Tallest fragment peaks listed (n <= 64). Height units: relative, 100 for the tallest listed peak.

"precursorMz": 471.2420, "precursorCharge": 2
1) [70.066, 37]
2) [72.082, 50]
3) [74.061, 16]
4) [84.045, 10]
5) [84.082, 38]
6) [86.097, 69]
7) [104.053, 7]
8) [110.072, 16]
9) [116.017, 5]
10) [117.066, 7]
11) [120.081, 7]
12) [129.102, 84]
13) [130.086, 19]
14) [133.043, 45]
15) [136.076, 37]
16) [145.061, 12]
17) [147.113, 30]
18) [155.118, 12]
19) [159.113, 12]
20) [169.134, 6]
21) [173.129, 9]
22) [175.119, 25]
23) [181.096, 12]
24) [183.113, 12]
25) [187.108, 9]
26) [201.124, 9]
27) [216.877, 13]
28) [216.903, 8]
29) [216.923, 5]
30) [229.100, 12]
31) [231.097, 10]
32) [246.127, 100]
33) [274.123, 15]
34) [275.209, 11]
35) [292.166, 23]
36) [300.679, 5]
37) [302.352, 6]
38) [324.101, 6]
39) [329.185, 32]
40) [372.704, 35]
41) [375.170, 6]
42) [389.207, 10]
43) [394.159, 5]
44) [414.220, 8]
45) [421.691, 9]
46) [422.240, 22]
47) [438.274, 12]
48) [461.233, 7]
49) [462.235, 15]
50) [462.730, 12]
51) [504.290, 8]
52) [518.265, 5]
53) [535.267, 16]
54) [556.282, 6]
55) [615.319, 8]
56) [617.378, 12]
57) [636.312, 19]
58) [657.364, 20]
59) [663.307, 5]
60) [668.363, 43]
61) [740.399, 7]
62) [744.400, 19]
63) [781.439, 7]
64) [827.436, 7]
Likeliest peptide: C[Carbamidomethyl]LTEYKK, probability 0.99
Chemical formula: C41H68N10O13S
Calculated monoisotopic mass: 940.4688 Da
Error: +0.7 ppm
Matched intensity: 49%
Cleavages seen: 6 of 6
Source protein: 60S acidic ribosomal protein P0 (QR46_3203, A0A132NS07)
Marked peaks:
1) [70.066, 37] (unknown)
2) [72.082, 50] (unknown)
3) [74.061, 16] (Imm-T)
4) [84.045, 10] (Imm-E-H2O)
5) [84.082, 38] (Imm-K-NH3)
6) [86.097, 69] (Imm-L/I)
7) [104.053, 7] (unknown)
8) [110.072, 16] (unknown)
9) [116.017, 5] (unknown)
10) [117.066, 7] (unknown)
11) [120.081, 7] (unknown)
12) [129.102, 84] (y(1)-H2O)
13) [130.086, 19] (y(1)-NH3)
14) [133.043, 45] (a(1))
15) [136.076, 37] (Imm-Y)
16) [145.061, 12] (unknown)
17) [147.113, 30] (y(1))
18) [155.118, 12] (unknown)
19) [159.113, 12] (unknown)
20) [169.134, 6] (unknown)
21) [173.129, 9] (unknown)
22) [175.119, 25] (unknown)
23) [181.096, 12] (unknown)
24) [183.113, 12] (unknown)
25) [187.108, 9] (unknown)
26) [201.124, 9] (unknown)
27) [216.877, 13] (unknown)
28) [216.903, 8] (unknown)
29) [216.923, 5] (unknown)
30) [229.100, 12] (unknown)
31) [231.097, 10] (unknown)
32) [246.127, 100] (a(2))
33) [274.123, 15] (b(2))
34) [275.209, 11] (y(2))
35) [292.166, 23] (unknown)
36) [300.679, 5] (unknown)
37) [302.352, 6] (unknown)
38) [324.101, 6] (unknown)
39) [329.185, 32] (unknown)
40) [372.704, 35] (unknown)
41) [375.170, 6] (b(3))
42) [389.207, 10] (unknown)
43) [394.159, 5] (internal-TEY)
44) [414.220, 8] (unknown)
45) [421.691, 9] (unknown)
46) [422.240, 22] (unknown)
47) [438.274, 12] (y(3))
48) [461.233, 7] (unknown)
49) [462.235, 15] (precursor-H2O++)
50) [462.730, 12] (precursor-NH3++)
51) [504.290, 8] (unknown)
52) [518.265, 5] (unknown)
53) [535.267, 16] (unknown)
54) [556.282, 6] (unknown)
55) [615.319, 8] (unknown)
56) [617.378, 12] (unknown)
57) [636.312, 19] (unknown)
58) [657.364, 20] (unknown)
59) [663.307, 5] (unknown)
60) [668.363, 43] (y(5))
61) [740.399, 7] (unknown)
62) [744.400, 19] (unknown)
63) [781.439, 7] (y(6))
64) [827.436, 7] (unknown)

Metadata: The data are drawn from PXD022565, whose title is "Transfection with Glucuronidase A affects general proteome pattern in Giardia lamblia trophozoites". Species sampled: Giardia duodenalis assemblage B. Conditions of this sample: strain: WBC6; material: trophozoites; genotype: wild type (untransfected); medium: modified TYI-S-33. Proteins were proteolysed with trypsin. For these measurements the instrument was Q Exactive HF and fragmentation was done by HCD.